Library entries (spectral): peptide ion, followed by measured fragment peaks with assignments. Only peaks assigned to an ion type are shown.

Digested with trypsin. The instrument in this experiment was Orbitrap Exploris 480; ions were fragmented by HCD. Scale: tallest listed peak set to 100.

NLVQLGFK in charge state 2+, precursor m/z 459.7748
101.071 4 imm. Q
120.081 20 imm. F
129.102 23 y1-H2O
130.086 4 y1-NH3
147.113 15 y1
185.164 11 internal LV-CO
200.139 100 a2
213.159 4 internal LV
228.134 33 b2
242.149 4 internal QL
294.182 6 y2
327.202 8 b3
351.202 16 y3
398.239 3 internal VQLG
450.767 4 p-H2O²⁺
464.286 19 y4
575.317 15 y5-NH3
592.344 26 y5
674.388 4 y6-NH3
691.413 85 y6
804.498 7 y7
Conf.: confident

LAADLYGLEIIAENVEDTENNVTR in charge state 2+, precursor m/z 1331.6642
276.165 13 y2
343.195 13 a4
371.191 28 b4
484.272 19 b5
489.276 12 y4
647.341 22 b6
704.351 34 b7
817.441 13 b8
833.408 39 y7
928.480 15 b9-H2O
946.496 58 b9
948.447 28 y8
1059.565 51 b10
1077.487 50 y9
1176.548 15 y10
1290.599 45 y11
1372.714 27 b13
1419.635 46 y12
1490.660 100 y13
1603.750 83 y14
1716.833 38 y15
1845.890 34 y16
2015.967 29 y18
Conf.: confident

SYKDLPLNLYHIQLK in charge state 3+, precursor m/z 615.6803
101.071 11 imm. Q
110.071 32 imm. H
129.102 100 y1-H2O
130.086 14 y1-NH3
136.076 50 imm. Y
147.113 26 y1
223.107 74 a2
251.104 10 b2
260.195 13 y2
325.189 11 internal PLN
388.254 10 y3
494.224 10 b4
501.341 14 y4
607.311 29 b5
619.866 31 y10²⁺
638.396 35 y5
733.929 10 y12²⁺
734.426 10 y12²⁺ iso1
797.971 18 y13²⁺
801.464 40 y6
817.447 12 b7
914.552 15 y7
931.488 23 b8
1028.589 18 y8
1238.734 10 y10
Conf.: confident

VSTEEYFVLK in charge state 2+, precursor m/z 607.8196
102.055 22 imm. E
120.081 37 imm. F
129.102 32 y1-H2O
130.086 16 y1-NH3
136.075 21 imm. Y
147.113 50 y1
159.113 79 a2
161.092 11 internal ST-CO
169.097 17 b2-H2O
187.107 66 b2
189.086 11 internal ST
203.102 28 internal TE-CO
213.086 24 internal TE-H2O
231.096 22 internal TE
260.196 35 y2
270.144 29 b3-H2O
359.265 19 y3
360.141 8 internal TEE
505.764 13 y8-H2O²⁺
506.335 21 y4
669.399 39 y5
798.439 88 y6
927.475 79 y7
1028.527 100 y8
1097.543 14 y9-H2O
1115.560 100 y9
Conf.: confident

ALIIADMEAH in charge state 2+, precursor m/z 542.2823
102.055 25 imm. E
104.053 13 imm. M
110.071 40 imm. H
156.076 53 y1
157.133 79 a2
185.128 95 b2
298.212 46 b3
356.155 13 y3
487.192 16 y4
602.220 25 y5
673.257 100 y6
786.343 81 y7
857.452 12 b8
899.427 37 y8
928.483 14 b9
Conf.: probable